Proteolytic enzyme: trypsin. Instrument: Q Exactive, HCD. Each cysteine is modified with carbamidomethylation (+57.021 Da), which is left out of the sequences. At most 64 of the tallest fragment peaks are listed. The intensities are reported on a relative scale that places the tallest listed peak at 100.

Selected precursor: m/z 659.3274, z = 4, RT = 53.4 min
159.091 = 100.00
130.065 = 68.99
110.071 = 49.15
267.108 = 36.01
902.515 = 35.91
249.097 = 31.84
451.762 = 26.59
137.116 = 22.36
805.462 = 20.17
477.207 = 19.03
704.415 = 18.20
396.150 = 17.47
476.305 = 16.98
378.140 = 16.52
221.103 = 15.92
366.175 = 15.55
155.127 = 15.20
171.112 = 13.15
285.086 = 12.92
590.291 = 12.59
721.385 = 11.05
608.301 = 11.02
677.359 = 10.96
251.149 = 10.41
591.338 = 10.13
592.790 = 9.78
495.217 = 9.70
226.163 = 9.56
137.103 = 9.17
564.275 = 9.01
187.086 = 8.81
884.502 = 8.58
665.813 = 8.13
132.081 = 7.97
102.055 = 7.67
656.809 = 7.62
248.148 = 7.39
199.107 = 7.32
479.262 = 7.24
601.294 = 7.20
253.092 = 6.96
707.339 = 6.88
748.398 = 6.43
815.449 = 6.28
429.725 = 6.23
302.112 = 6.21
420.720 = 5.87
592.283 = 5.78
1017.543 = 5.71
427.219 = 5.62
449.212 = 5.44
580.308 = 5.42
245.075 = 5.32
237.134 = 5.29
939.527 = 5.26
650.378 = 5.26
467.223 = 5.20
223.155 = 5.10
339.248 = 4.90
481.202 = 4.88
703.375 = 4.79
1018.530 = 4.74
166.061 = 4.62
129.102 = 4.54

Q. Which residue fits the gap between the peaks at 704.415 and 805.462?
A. They sit 101.047 apart, and that matches threonine (T) (residue mass 101.048).

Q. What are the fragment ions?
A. 155.127 = y(1) | 226.163 = y(2) | 339.248 = y(3) | 476.305 = y(4) | 591.338 = y(5) | 704.415 = y(6) | 805.462 = y(7) | 902.515 = y(8) | 451.762 = y(8)++ | 1017.543 = y(9) | 267.108 = b(2) | 396.150 = b(3) | 495.217 = b(4) | 608.301 = b(5) | 721.385 = b(6) | 429.725 = b(7)++ | 479.262 = b(8)++ | 601.294 = b(10)++ | 665.813 = b(11)++ | 137.116 = y(1)-H2O | 884.502 = y(8)-H2O | 249.097 = b(2)-H2O | 378.140 = b(3)-H2O | 477.207 = b(4)-H2O | 590.291 = b(5)-H2O | 703.375 = b(6)-H2O | 420.720 = b(7)-H2O++ | 592.283 = b(10)-H2O++ | 656.809 = b(11)-H2O++ | 707.339 = b(12)-H2O++ | 102.055 = a(1) | 467.223 = a(4) | 580.308 = a(5) | 171.112 = PT-CO internal | 199.107 = PT internal | 223.155 = IH-CO internal | 237.134 = HV internal | 245.075 = ED internal | 251.149 = IH internal | 253.092 = DH internal | 302.112 = WD internal | 366.175 = HEV internal | 427.219 = DPTL internal | 481.202 = HVED internal | 564.275 = PTLDH internal | 677.359 = PTLDHL internal | 110.071 = imm H | 159.091 = imm W

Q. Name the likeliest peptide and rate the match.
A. EHEVLIHVEDETWDPTLDHLAK[Label:13C(6)15N(2)] - firm

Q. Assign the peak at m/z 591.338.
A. The signal at m/z 591.338 corresponds to y(5), namely the last 5 residues (DHLAK), charge 1+.

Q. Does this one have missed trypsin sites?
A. None present.

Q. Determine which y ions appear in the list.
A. y1, y2, y3, y4, y5, y6, y7, y8 and y9.

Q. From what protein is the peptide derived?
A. Bifunctional 3'-5' exonuclease/ATP-dependent helicase WRN (WRN, Q14191), residues 335 to 356.